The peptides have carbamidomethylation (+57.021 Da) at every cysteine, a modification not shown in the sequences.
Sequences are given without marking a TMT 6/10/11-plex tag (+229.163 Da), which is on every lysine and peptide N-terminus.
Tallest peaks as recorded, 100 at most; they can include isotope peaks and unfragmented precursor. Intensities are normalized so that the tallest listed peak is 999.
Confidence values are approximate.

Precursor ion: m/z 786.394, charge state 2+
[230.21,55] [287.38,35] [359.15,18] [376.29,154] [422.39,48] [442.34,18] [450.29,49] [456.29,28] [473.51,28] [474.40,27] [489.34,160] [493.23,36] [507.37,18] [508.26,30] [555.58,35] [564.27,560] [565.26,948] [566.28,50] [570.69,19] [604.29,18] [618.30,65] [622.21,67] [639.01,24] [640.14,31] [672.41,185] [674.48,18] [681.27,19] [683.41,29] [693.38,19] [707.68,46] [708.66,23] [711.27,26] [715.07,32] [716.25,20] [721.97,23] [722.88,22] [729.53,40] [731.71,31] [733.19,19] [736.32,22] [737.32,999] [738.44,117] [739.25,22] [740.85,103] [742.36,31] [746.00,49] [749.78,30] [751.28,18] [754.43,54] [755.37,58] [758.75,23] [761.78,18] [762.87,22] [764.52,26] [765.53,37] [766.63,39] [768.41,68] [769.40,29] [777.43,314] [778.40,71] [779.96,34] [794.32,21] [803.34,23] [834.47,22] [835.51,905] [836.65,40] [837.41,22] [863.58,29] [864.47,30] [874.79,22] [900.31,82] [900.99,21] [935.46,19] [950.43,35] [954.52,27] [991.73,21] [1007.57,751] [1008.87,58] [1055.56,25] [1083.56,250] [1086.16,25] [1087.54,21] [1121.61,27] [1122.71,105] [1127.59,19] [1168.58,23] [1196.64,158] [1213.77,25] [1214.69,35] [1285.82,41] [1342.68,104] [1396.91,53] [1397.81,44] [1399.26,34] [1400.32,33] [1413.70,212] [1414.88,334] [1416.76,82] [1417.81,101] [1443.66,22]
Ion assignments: 287.38 is b1, 376.29 is y1, 422.39 is a2, 450.29 is b2, 489.34 is y2, 565.26 is b3, 566.28 is b3 M+1, 604.29 is b4-H2O, 618.30 is y3, 622.21 is b4, 737.32 is b5, 738.44 is b5 M+1, 777.43 is prec-H2O 2+, 794.32 is b6, 835.51 is y5, 836.65 is y5 M+1, 950.43 is y6, 954.52 is b7, 1007.57 is y7, 1083.56 is b8, 1122.71 is y8, 1196.64 is b9
Possible sequences:
1) GYDGDGCELK	very high, 99%
Chemical formula: C61[13C]8H108N14[15N]2O23S
Protein match: Wdr31 protein (PAPYR_10721, A0ABQ8U7Z1)

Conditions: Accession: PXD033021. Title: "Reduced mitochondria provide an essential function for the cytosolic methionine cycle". Source organism: Paratrimastix pyriformis. Sample conditions: material: cells; tmt channels: differential centrifugation subcellular fractions (LOPIT). Digestion enzyme: trypsin. MS2 spectra: CID, acquired on Orbitrap Fusion. Fragment tolerance: 0.5 m/z.